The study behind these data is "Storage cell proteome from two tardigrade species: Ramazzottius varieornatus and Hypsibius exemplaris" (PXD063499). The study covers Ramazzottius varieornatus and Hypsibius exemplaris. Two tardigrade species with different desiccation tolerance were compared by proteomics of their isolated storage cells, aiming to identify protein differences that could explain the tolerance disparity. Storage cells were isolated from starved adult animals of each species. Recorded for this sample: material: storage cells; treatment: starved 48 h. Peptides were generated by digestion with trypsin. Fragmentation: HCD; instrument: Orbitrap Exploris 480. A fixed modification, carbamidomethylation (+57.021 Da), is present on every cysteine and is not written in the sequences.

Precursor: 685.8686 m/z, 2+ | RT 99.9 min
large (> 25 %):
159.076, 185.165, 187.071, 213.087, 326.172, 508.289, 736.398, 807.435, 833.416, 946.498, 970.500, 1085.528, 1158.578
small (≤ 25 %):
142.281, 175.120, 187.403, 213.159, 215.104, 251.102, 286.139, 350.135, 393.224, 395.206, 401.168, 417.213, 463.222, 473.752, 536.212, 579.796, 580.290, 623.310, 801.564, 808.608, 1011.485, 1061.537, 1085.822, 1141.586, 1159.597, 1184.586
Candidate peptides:
- IVPDLPIDDFAR (almost certain, 99%)
Precursor error: -1.1 ppm; Intensity explained: 34%; Bonds covered: 6 of 11; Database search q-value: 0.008; From protein: Malate dehydrogenase (RvY_00691, A0A1D1UDN2); Species: Ramazzottius varieornatus; Neutral mass: 1369.723 Da; Order not shown by the fragments: I1-V2, P6-D9, F10-A11
Explained peaks: 175.120 y1, 185.165 a2, 213.159 b2, 326.172 internal PDL, 393.224 y3, 417.213 y7 2+, 473.752 y8 2+, 579.796 y10 2+, 833.416 y7, 946.498 y8, 1061.537 y9, 1158.578 y10
Further peaks fit a co-eluting peptide: DAVDYALDLGYR [z=2] - 187.071 b2, 286.139 b3, 395.206 y3, 401.168 b4, 508.289 y4, 736.398 y6, 807.435 y7, 970.500 y8, 1085.528 y9